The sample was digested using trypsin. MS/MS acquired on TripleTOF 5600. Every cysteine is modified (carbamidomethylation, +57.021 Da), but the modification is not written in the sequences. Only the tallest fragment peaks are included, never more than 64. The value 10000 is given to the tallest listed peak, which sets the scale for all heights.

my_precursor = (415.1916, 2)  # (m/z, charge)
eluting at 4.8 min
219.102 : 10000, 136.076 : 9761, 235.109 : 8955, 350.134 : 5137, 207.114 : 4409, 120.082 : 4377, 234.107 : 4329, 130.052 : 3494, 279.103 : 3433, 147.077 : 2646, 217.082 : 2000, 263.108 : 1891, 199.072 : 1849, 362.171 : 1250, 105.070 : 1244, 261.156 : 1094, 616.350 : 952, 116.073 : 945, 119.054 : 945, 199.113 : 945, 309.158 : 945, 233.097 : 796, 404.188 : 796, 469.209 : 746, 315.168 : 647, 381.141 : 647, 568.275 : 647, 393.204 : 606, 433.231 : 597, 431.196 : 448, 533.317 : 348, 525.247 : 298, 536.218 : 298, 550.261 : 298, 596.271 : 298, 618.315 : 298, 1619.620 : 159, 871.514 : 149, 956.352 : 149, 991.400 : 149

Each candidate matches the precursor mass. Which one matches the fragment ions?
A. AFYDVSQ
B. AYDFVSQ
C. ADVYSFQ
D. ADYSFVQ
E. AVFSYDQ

Answer: B
In terms of matched b and y ions, the counts are 3 for A, 5 for B, 1 for C, 2 for D and 2 for E.

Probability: 0.90
Peak annotations:
| m/z | ion |
|---|---|
| 147.077 | y1 |
| 234.107 | y2 |
| 235.109 | b2 |
| 350.134 | b3 |
| 596.271 | b5 |
| 130.052 | y1-NH3 |
| 217.082 | y2-NH3 |
| 315.168 | y3-H2O |
| 207.114 | a2 |
| 568.275 | a5 |
| 362.171 | internal-DFV |
| 120.082 | immonium F |
| 136.076 | immonium Y |